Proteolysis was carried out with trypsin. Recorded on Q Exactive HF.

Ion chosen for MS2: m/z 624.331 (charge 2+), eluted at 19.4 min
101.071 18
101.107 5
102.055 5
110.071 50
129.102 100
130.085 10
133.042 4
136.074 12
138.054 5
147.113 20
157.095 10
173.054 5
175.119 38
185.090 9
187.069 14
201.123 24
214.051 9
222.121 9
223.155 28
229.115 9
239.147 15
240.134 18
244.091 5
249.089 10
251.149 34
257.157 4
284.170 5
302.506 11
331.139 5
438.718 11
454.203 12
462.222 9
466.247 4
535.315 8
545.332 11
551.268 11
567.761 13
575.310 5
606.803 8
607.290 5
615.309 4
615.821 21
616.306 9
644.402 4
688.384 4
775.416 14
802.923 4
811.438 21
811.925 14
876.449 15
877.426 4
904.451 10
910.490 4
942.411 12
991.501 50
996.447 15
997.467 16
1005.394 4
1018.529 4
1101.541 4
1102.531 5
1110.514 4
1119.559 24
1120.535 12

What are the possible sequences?
KQSESLIASER
Conf.: very strong

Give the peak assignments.
m/z 175.119: y1
m/z 462.222: y4
m/z 575.310: y5
m/z 688.384: y6
m/z 775.416: y7
m/z 904.451: y8
m/z 991.501: y9
m/z 1119.559: y10
m/z 257.157: b2
m/z 1101.541: y10-H2O
m/z 1102.531: y10-NH3
m/z 551.268: y10-H2O++
m/z 239.147: b2-H2O
m/z 240.134: b2-NH3
m/z 101.107: a1
m/z 615.821: precursor-NH3++
m/z 101.071: imm(Q)
m/z 102.055: imm(E)

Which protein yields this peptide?
Actin-binding LIM protein 2 (A0A7M7IR13), residues 5 to 15 (other genes whose proteins hold it: 1).